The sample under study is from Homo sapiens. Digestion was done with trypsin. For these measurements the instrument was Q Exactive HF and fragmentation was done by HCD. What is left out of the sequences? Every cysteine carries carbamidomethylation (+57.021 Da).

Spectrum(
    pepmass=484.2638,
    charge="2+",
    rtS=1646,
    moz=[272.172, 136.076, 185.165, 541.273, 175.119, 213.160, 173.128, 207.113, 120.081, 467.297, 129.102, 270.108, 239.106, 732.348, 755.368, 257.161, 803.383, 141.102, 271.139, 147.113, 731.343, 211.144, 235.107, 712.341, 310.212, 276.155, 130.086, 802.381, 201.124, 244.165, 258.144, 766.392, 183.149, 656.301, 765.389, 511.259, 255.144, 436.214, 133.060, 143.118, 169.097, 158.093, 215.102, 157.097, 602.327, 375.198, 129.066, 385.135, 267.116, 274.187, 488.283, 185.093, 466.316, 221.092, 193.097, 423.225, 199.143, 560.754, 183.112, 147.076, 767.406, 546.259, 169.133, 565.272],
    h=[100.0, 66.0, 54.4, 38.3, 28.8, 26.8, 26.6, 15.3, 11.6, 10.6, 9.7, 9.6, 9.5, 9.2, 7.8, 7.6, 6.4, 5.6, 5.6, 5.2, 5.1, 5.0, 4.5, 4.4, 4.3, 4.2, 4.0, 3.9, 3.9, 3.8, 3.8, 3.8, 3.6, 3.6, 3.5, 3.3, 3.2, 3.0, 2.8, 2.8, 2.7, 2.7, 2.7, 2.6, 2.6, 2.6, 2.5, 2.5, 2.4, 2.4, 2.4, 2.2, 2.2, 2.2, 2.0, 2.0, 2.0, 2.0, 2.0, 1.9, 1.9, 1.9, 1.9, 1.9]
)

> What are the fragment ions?
175.119 is y1, 272.172 is y2, 541.273 is y5, 271.139 is y5^2+, 656.301 is y6, 755.368 is y7, 213.160 is b2, 158.093 is y1-NH3, 255.144 is y2-NH3, 185.165 is a2, 199.143 is internal VV, 215.102 is internal VD, 270.108 is internal DPG, 385.135 is internal DPGD

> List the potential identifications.
LVVDPGDPR
Confidence: almost certain

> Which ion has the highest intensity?
The ion y2 gives the peak at m/z 272.172; it corresponds to the last 2 residues (PR), charge 1+.